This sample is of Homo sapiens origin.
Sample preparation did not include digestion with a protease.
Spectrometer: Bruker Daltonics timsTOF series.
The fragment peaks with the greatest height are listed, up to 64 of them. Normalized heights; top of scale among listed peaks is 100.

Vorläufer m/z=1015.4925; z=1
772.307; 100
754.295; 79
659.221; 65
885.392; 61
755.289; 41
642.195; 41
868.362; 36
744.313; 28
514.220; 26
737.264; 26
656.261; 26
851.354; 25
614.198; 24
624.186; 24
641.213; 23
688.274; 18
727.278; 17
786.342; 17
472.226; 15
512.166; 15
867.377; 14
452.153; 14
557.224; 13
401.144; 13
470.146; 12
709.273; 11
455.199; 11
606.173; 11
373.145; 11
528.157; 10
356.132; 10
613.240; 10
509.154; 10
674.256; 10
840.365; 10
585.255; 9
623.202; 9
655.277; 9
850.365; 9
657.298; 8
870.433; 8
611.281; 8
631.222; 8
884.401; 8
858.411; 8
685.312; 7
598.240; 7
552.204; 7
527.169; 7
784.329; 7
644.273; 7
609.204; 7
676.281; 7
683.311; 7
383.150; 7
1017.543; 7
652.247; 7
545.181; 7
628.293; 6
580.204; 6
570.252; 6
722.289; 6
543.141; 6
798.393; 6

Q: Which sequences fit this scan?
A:
1) EENDGNIIL-[-0.9840], 99%

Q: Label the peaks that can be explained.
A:
mz,ion
401.144,int NDGN
470.146,b4-H2O
527.169,b5-H2O
528.157,b5-NH3
545.181,b5
631.222,a6
641.213,b6-H2O
642.195,b6-NH3
659.221,b6
744.313,a7
754.295,b7-H2O
755.289,b7-NH3
772.307,b7
867.377,b8-H2O
868.362,b8-NH3
885.392,b8

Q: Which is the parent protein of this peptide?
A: Liprin-beta-1 (PPFIBP1, Q86W92), residues 436 to 444.